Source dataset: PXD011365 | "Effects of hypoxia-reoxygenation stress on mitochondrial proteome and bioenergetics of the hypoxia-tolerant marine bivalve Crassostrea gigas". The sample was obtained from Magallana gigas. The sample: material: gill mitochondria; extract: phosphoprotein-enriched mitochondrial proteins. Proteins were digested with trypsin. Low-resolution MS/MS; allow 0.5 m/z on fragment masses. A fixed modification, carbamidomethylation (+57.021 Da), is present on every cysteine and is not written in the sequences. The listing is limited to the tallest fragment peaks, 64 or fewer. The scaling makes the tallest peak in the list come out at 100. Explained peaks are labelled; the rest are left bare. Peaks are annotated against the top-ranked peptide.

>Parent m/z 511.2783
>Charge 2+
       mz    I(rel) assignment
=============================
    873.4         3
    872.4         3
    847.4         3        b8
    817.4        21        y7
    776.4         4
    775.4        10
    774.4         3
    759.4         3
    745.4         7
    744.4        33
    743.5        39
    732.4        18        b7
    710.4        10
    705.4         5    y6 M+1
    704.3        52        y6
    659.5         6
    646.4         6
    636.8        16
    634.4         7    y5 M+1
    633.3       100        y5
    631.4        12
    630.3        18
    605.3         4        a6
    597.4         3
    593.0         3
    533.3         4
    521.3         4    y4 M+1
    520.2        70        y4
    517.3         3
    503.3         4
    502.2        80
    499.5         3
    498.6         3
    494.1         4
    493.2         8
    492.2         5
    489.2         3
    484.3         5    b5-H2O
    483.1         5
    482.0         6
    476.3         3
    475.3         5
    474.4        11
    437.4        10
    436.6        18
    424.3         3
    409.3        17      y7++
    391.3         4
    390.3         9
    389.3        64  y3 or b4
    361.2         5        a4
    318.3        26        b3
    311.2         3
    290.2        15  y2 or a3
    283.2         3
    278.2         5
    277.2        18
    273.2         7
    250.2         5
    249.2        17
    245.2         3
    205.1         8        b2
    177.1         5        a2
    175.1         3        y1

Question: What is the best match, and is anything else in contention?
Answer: GFLALMVDR
Est. probability: 99%

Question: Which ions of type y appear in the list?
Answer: y1, y4, y5, y6 and y7.

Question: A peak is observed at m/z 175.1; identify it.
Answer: That peak, m/z 175.1, is y1: the last residue (R), charge 1+.